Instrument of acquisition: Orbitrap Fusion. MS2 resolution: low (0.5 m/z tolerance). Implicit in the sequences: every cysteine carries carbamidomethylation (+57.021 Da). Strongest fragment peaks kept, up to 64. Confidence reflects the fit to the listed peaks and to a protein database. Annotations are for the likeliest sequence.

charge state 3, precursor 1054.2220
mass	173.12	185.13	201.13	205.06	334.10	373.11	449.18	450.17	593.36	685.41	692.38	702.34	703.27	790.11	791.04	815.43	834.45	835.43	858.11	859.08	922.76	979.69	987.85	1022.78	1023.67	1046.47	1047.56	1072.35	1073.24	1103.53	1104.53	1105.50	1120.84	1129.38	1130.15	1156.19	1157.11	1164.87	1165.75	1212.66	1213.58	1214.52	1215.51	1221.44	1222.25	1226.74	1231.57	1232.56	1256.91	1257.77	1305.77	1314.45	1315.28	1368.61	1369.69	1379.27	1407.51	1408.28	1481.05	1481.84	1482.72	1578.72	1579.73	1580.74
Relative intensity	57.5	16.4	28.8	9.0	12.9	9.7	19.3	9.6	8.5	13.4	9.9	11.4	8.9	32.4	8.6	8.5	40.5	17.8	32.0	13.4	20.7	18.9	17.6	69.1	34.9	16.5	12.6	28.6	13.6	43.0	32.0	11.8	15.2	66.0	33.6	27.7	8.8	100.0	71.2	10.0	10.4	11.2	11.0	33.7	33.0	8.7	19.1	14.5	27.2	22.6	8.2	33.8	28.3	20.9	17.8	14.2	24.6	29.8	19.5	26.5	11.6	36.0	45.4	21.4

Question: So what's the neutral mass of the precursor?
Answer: The neutral mass is 3159.644 Da, from (m/z − 1.00728) × 3.

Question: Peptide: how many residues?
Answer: The peptide is 30 residues long.

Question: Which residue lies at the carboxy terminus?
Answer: Arginine, i.e. R.

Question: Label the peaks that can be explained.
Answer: 185.13 (y1); 593.36 (y5); 692.38 (y6); 834.45 (y8); 1046.47 (y10); 1103.53 (y11); 1231.57 (y12); 1368.61 (y13); 1481.84 (y14); 1578.72 (y15); 790.11 (y15 2+); 858.11 (y16 2+); 922.76 (y17 2+); 1022.78 (y19 2+); 1072.35 (y20 2+); 1129.38 (y21 2+); 1164.87 (y22 2+); 1221.44 (y23 2+); 1256.91 (y24 2+); 1314.45 (y25 2+); 1407.51 (y27 2+); 1481.05 (y28 2+); 201.13 (b2); 1213.58 (y12-H2O); 1214.52 (y12-NH3); 702.34 (b7-H2O); 815.43 (b8-H2O); 173.12 (a2); 1212.66 (y23-NH3 2+ or y23-H2O 2+); 835.43 (y8 isotope); 1047.56 (y10 isotope); 1104.53 (y11 isotope); 1232.56 (y12 isotope); 1369.69 (y13 isotope); 1482.72 (y14 isotope)

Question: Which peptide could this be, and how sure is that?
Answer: SIFGEDALANVSIEK(+8)PIHQGPDAAVTGHIR(+10) (confidence 0.99)

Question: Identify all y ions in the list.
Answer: y1, y5, y6, y8, y10, y11, y12, y13, y14, y15, y16, y17, y19, y20, y21, y22, y23, y24, y25, y27 and y28.

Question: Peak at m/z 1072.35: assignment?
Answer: The signal at m/z 1072.35 corresponds to y20 2+, namely the last 20 residues (VSIEKPIHQGPDAAVTGHIR), charge 2+.

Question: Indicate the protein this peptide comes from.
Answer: Coatomer subunit beta (COPB1, P53618), residues 899 to 928.

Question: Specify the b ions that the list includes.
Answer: b2.